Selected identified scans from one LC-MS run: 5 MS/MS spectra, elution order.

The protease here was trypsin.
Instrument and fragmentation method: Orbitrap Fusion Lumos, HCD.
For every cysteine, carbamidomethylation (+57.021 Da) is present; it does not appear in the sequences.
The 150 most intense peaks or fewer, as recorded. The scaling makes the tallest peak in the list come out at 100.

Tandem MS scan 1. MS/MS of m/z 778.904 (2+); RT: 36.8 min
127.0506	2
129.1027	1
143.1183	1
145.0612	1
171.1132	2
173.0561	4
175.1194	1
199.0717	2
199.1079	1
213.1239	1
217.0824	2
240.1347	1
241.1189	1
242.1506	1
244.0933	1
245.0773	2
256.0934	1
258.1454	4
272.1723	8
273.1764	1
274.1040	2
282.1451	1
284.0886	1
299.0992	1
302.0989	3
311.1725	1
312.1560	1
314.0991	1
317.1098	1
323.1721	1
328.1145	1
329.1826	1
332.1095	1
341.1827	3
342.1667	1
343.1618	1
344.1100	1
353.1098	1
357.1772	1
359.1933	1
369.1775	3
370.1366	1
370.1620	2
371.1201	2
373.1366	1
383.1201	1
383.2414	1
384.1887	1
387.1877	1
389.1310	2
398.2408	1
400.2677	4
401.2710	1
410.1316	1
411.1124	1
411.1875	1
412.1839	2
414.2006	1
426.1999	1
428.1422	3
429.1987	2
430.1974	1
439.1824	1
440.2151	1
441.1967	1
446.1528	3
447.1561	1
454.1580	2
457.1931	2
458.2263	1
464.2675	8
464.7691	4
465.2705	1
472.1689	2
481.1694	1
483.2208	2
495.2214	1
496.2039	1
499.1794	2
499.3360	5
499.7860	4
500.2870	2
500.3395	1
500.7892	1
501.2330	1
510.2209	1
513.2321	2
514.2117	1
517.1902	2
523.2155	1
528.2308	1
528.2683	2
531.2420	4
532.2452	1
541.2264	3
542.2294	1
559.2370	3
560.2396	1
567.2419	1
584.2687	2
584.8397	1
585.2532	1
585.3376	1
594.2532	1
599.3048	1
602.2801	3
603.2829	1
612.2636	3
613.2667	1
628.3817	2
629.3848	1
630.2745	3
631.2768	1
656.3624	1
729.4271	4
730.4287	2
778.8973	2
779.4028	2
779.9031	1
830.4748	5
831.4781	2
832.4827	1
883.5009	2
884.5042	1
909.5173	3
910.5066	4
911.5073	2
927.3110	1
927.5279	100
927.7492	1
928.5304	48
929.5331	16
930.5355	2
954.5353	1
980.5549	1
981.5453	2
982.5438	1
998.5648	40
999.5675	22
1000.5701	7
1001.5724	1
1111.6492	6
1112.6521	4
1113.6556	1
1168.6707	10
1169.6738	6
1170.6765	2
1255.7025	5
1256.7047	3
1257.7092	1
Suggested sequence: GDESGLAPTTEVKPR
Confidence: very high, 99%
Runners-up: nothing close
Peak assignments: y8 = 927.5279, y8 iso1 = 928.5304, y9 = 998.5648, y9 iso1 = 999.5675, y8 iso2 = 929.5331, y11 = 1168.6707, y8^2+ = 464.2675, y2 = 272.1723, y9 iso2 = 1000.5701, y10 = 1111.6492, y11 iso1 = 1169.6738, y4 = 499.3360, y12 = 1255.7025, y7 = 830.4748, y6 = 729.4271, a6 = 531.2420, y8-17 = 910.5066, y9^2+ = 499.7860, b2 = 173.0561, y3 = 400.2677, SGL internal = 258.1454, y8^2+ iso1 = 464.7691, y10 iso1 = 1112.6521, b6 = 559.2370, b5 = 446.1528, b6-18 = 541.2264, b3 = 302.0989, a7 = 602.2801, b7-18 = 612.2636, b5-18 = 428.1422, y8-18 = 909.5173, y12 iso1 = 1256.7047, b7 = 630.2745, y5 = 628.3817, PTTE internal = 429.1987, y8 iso3 = 930.5355, precursor^2+ iso1 = 779.4028, y9^2+ iso1 = 500.2870, DE internal = 245.0773, y11 iso2 = 1170.6765, ES internal = 217.0824, y8-17 iso1 = 911.5073, a3 = 274.1040, GL internal = 171.1132, y7 iso1 = 831.4781, PTTEV internal = 528.2683, b4 = 389.1310, precursor^2+ = 778.8973, b4-18 = 371.1201, ES-18 internal = 199.0717, y9-17 = 981.5453, y6 iso1 = 730.4287, SGLA internal = 329.1826, PTTEVK internal = 656.3624, y4 iso1 = 500.3395, y1 = 175.1194, y9-18 = 980.5549, y8^2+ iso2 = 465.2705, a2 = 145.0612, y12 iso2 = 1257.7092, a6 iso1 = 532.2452, GL-28 internal = 143.1183, y9 iso3 = 1001.5724, y10 iso2 = 1113.6556, precursor^2+ iso2 = 779.9031, ESGL internal = 387.1877, b7-18 iso1 = 613.2667, b6-18 iso1 = 542.2294, y5 iso1 = 629.3848, a7 iso1 = 603.2829, DES internal = 332.1095, y2 iso1 = 273.1764, b3-18 = 284.0886, y3-17 = 383.2414, y9-17 iso1 = 982.5438, b7 iso1 = 631.2768, y9^2+ iso2 = 500.7892, PT internal = 199.1079, b6 iso1 = 560.2396, DES-18 internal = 314.0991, y11^2+ = 584.8397, SGL-18 internal = 240.1347, GLA internal = 242.1506, b5 iso1 = 447.1561, y3 iso1 = 401.2710, y11^2+ iso1 = 585.3376, y7 iso2 = 832.4827

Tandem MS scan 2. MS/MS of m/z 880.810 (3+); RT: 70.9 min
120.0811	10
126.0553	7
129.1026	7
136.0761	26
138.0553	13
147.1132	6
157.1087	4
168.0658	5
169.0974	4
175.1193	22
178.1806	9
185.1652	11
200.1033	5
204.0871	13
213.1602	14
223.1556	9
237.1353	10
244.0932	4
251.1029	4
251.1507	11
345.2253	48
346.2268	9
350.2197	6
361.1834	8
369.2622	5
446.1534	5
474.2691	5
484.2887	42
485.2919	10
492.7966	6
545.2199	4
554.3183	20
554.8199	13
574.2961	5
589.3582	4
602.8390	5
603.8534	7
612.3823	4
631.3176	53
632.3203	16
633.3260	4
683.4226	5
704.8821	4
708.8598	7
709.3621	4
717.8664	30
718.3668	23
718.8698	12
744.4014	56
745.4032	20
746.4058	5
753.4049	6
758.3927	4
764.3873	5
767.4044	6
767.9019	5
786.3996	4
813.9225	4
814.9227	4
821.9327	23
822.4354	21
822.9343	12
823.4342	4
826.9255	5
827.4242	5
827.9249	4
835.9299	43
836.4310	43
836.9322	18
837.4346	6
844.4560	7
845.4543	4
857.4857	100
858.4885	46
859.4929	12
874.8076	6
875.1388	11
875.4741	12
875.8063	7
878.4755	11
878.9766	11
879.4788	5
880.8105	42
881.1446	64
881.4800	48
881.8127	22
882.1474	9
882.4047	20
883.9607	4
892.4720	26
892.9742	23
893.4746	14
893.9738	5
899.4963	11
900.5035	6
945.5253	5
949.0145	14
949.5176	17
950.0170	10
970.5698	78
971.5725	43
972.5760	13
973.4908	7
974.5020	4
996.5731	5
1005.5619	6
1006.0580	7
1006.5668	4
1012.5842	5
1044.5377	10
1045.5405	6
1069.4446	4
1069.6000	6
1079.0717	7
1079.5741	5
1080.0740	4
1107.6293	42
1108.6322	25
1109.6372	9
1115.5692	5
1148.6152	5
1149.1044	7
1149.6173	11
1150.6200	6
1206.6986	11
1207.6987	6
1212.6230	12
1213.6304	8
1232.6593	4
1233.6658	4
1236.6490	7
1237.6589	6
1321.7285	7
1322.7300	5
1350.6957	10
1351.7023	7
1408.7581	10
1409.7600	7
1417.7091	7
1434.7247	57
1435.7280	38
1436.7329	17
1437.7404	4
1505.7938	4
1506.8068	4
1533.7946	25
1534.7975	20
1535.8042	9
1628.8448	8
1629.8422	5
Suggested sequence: RIVDKASELGYSDVHLLLGNDGLR
Confidence: very high, 99%
Runners-up: nothing close
Peak assignments: y8 = 857.4857, y9 = 970.5698, precursor^3+ iso1 = 881.1446, b13 = 1434.7247, y7 = 744.4014, y6 = 631.3176, y3 = 345.2253, precursor^3+ iso2 = 881.4800, y8 iso1 = 858.4885, b15^2+ = 835.9299, y9 iso1 = 971.5725, b15^2+ iso1 = 836.4310, precursor^3+ = 880.8105, b4 = 484.2887, y10 = 1107.6293, b13 iso1 = 1435.7280, b13^2+ = 717.8664, imm Y = 136.0761, b16^2+ = 892.4720, y10 iso1 = 1108.6322, b14 = 1533.7946, b16^2+ iso1 = 892.9742, b13^2+ iso1 = 718.3668, precursor^3+ iso3 = 881.8127, y1 = 175.1193, y7 iso1 = 745.4032, y10^2+ = 554.3183, b14 iso1 = 1534.7975, b15^2+ iso2 = 836.9322, b13 iso2 = 1436.7329, b17^2+ iso1 = 949.5176, y6 iso1 = 632.3203, b17^2+ = 949.0145, b16^2+ iso2 = 893.4746, IV internal = 213.1602, y9 iso2 = 972.5760, y10^2+ iso1 = 554.8199, precursor-18^3+ iso2 = 875.4741, y8 iso2 = 859.4929, b13^2+ iso2 = 718.8698, b8 = 899.4963, HL internal = 251.1507, IV-28 internal = 185.1652, y11 = 1206.6986, precursor-18^3+ iso1 = 875.1388, b17^2+ iso2 = 950.0170, y13 = 1408.7581, b4 iso1 = 485.2919, VH internal = 237.1353, y3 iso1 = 346.2268, HL-28 internal = 223.1556, b14 iso2 = 1535.8042, y10 iso2 = 1109.6372, y15 = 1628.8448, y12 = 1321.7285, b13-17 = 1417.7091, y13 iso1 = 1409.7600, b18^2+ iso1 = 1006.0580, y11^2+ = 603.8534, precursor-18^3+ iso3 = 875.8063, y20^2+ = 1079.0717, b13-18^2+ = 708.8598, precursor-18^3+ = 874.8076, b15^2+ iso3 = 837.4346, VHL internal = 350.2197, b10 = 1069.6000, y11 iso1 = 1207.6987, b18^2+ = 1005.5619, b14^2+ = 767.4044, b8 iso1 = 900.5035, y12 iso1 = 1322.7300, y15 iso1 = 1629.8422, b9 = 1012.5842, y5 = 574.2961, b3 = 369.2622, y20^2+ iso1 = 1079.5741, b15-18^2+ iso1 = 827.4242, b15-18^2+ = 826.9255, b14^2+ iso1 = 767.9019, b6 = 683.4226, y7 iso2 = 746.4058, b16^2+ iso3 = 893.9738, a14 = 1505.7938, b13-18^2+ iso1 = 709.3621, b23^2+ = 1233.6658, b18^2+ iso2 = 1006.5668, b13 iso3 = 1437.7404, y1-18 = 157.1087, b15-18^2+ iso2 = 827.9249, y15^2+ = 814.9227, a14 iso1 = 1506.8068, b5 = 612.3823, YS internal = 251.1029, y6 iso2 = 633.3260, y13^2+ = 704.8821, y20^2+ iso2 = 1080.0740, b11 = 1232.6593, b14-18^2+ = 758.3927

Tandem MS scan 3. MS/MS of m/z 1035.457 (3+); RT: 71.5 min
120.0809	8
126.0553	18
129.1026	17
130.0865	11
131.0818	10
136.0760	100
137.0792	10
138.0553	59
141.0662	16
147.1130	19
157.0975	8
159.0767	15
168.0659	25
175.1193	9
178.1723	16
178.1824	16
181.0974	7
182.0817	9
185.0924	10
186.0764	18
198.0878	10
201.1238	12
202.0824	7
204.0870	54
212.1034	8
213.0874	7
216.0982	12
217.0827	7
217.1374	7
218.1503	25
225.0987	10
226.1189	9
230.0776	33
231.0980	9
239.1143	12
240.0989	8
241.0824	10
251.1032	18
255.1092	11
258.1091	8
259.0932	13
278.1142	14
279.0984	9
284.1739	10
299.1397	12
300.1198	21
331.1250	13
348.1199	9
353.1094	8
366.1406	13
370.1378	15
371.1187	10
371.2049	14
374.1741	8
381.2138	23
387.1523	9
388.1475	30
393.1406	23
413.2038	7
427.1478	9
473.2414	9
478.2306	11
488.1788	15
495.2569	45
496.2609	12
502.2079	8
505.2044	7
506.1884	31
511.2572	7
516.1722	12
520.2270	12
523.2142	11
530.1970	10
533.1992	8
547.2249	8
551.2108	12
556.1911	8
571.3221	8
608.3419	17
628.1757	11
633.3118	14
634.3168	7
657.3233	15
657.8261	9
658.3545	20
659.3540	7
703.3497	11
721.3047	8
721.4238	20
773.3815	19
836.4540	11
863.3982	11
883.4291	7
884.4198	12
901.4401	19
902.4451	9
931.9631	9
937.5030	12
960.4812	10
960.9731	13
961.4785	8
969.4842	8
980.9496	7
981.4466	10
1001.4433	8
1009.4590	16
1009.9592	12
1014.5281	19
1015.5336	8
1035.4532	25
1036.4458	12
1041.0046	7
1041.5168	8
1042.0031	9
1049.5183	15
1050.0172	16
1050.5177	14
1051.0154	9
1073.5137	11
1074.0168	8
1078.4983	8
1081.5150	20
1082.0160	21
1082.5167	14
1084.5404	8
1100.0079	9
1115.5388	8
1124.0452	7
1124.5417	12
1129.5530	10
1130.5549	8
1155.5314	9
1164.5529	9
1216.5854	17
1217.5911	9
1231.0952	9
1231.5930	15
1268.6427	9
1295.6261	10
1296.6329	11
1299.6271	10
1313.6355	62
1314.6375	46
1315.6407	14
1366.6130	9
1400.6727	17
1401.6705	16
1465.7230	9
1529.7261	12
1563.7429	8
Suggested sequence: GTNDYYNDPNGNHLTESQM(+15.99)TDLINYAK
Confidence: very high, 98%
Runners-up: nothing close
Peak assignments: imm Y = 136.0760, y4 = 495.2569, b4 = 388.1475, precursor^3+ = 1035.4532, y2 = 218.1503, y3 = 381.2138, NDY internal = 393.1406, y19^2+ iso1 = 1082.0160, y6 = 721.4238, y19^2+ = 1081.5150, y1 = 147.1130, y1-18 = 129.1026, y5 = 608.3419, y19-64^2+ iso1 = 1050.0172, b2-18 = 141.0662, b2 = 159.0767, b4-18 = 370.1378, y19-64^2+ = 1049.5183, PNGNHL internal = 633.3118, y19^2+ iso2 = 1082.5167, y19-64^2+ iso2 = 1050.5177, TND internal = 331.1250, y2-17 = 201.1238, y8 = 937.5030, y4 iso1 = 496.2609, b5 = 551.2108, y13 = 1529.7261, PNGNH internal = 520.2270, y4-17 = 478.2306, a5 = 523.2142, y7 = 836.4540, b3-18 = 255.1092, y1-17 = 130.0865, a2 = 131.0818, imm Y iso1 = 137.0792, y11 = 1299.6271, b4-17 = 371.1187, y13-64 = 1465.7230, y19-64^2+ iso3 = 1051.0154, y9 = 1084.5404, b5-18 = 533.1992, PNGNHL internal iso1 = 634.3168

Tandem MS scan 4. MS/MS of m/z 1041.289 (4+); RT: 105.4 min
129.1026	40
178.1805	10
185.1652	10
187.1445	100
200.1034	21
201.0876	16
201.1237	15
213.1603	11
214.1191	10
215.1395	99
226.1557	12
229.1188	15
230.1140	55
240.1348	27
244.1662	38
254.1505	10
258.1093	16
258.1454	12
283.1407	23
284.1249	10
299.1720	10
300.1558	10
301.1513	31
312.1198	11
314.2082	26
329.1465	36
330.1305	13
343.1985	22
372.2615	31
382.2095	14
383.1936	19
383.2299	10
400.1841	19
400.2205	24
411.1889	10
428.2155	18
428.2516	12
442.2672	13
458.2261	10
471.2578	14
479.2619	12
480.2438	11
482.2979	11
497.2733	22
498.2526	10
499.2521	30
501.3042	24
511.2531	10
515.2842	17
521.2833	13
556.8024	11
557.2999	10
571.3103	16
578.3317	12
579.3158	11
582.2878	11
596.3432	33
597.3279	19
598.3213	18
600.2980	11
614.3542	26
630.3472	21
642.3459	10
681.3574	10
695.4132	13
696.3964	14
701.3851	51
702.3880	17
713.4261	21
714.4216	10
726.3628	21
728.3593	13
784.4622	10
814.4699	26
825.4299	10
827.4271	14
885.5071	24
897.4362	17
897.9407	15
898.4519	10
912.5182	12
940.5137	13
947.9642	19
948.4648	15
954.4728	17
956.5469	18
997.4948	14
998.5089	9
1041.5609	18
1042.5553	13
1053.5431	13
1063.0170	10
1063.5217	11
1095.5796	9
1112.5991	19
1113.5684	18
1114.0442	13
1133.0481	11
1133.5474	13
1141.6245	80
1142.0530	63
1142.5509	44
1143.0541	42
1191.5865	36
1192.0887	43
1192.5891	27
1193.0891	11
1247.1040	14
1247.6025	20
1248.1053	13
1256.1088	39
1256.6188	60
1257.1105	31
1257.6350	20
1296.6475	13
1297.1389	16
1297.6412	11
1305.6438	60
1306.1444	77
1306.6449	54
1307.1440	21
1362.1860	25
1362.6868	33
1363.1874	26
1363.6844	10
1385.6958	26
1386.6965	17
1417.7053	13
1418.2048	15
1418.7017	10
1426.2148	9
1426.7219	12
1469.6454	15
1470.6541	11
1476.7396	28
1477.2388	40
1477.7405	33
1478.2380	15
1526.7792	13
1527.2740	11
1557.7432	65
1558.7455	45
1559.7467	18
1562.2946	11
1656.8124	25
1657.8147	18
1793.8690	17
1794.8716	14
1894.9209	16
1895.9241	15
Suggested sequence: TLVNSVVAQEAVTQIVEVGTMVTHVGDENGQAAIAEEKPK
Confidence: high, 90%
Runners-up: nothing close
Peak assignments: a2 = 187.1445, b2 = 215.1395, y11 = 1141.6245, y6 = 701.3851, y1-18 = 129.1026, y2 = 244.1662, AQE internal = 329.1465, b6-18 = 596.3432, VNS internal = 301.1513, y3 = 372.2615, VGT-18 internal = 240.1348, b3 = 314.2082, b6 = 614.3542, y7 = 814.4699, y4 = 501.3042, VNSV internal = 400.2205, y8 = 885.5071, VNS-18 internal = 283.1407, b5-18 = 497.2733, TQI internal = 343.1985, y5 = 630.3472, b7 = 713.4261, y24-17^2+ iso1 = 1247.6025, b6-17 = 597.3279, AQEA internal = 400.1841, b11 = 1112.5991, y9 = 956.5469, VAQE internal = 428.2155, y6 iso1 = 702.3880, b5 = 515.2842, y11^2+ = 571.3103, y25-17^2+ iso1 = 1297.1389, y24-17^2+ = 1247.1040, b7-17 = 696.3964, AEE internal = 330.1305, y22-17^2+ iso1 = 1133.5474, VTQI internal = 442.2672, y25-17^2+ = 1296.6475, b7-18 = 695.4132, y24-17^2+ iso2 = 1248.1053, b9 = 912.5182, b4 = 428.2516, VGT internal = 258.1454, y2-18 = 226.1557, y25-17^2+ iso2 = 1297.6412, y22-17^2+ = 1133.0481, AEE-18 internal = 312.1198, AEEK internal = 458.2261, b5-17 = 498.2526, VAQ internal = 299.1720, b8 = 784.4622, EAV internal = 300.1558, b11-17 = 1095.5796

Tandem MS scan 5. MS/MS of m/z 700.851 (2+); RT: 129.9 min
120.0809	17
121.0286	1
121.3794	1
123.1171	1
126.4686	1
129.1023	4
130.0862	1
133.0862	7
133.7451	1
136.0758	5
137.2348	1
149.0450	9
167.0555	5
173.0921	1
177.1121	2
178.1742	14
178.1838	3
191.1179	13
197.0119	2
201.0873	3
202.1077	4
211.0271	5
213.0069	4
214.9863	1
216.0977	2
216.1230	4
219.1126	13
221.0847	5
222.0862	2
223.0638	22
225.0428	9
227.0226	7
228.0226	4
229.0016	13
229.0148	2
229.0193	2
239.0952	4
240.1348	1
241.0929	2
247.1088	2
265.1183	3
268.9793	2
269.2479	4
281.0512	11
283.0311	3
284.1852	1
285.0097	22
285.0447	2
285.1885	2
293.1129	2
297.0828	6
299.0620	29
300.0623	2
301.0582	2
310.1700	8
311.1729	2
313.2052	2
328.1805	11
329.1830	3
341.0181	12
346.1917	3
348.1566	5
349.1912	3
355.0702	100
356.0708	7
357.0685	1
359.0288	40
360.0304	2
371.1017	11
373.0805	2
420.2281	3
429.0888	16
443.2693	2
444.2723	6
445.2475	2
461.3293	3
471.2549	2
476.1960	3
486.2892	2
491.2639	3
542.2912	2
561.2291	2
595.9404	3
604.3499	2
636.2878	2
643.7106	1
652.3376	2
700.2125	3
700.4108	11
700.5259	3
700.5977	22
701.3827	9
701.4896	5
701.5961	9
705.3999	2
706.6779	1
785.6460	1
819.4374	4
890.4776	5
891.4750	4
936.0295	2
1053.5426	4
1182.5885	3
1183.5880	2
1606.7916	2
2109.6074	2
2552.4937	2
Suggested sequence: FAEYANTLAAMAK
Confidence: high, 90%
Runners-up: nothing close
Peak assignments: imm F = 120.0809, b2 = 219.1126, a2 = 191.1179, y9 = 890.4776, imm Y = 136.0758, b3 = 348.1566, y10 = 1053.5426, y8 = 819.4374, y1-18 = 129.1023, y9 iso1 = 891.4750, y4 = 420.2281, y5 = 491.2639, y3 = 349.1912, y11 = 1182.5885, y11 iso1 = 1183.5880, y6 = 604.3499, y7 = 705.3999, y1-17 = 130.0862